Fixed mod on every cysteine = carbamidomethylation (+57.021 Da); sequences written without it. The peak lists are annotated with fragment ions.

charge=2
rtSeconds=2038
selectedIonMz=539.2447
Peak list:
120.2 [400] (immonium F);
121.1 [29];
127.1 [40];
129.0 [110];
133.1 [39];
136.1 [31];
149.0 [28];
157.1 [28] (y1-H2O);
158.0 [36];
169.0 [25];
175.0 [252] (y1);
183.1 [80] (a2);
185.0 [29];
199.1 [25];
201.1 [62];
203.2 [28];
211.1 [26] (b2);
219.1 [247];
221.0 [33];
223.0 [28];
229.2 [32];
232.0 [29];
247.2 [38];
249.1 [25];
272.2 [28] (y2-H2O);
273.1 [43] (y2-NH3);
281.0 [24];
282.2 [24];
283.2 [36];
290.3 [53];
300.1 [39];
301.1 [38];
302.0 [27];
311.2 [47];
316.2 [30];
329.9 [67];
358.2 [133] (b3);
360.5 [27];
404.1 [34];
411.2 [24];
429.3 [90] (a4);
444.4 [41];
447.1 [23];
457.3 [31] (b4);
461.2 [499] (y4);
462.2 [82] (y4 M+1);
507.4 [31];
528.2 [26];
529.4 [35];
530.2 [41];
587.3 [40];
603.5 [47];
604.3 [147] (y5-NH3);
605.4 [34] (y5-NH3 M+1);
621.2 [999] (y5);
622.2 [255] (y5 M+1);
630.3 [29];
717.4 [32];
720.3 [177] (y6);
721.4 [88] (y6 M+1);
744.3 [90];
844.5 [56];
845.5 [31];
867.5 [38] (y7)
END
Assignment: [-17.0265]-QVFVCGNDR (near certain)
PTMs: cyclisation to pyroglutamate on the N-terminus
Chemical formula: C45H68N14O15S
Calculated mass: 1076.4709 Da
Intensity explained: 64%

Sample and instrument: The sample comes from Sus scrofa domesticus. Sample details: strain: Yorkshire; material: seminal plasma extracellular vesicles; extract: ultracentrifugation-isolated vesicles, urea lysis, FASP trypsin digest. Protein cleavage by trypsin. Recorded with HCD fragmentation (instrument: Orbitrap Fusion). MS2 resolution: low (0.5 m/z tolerance).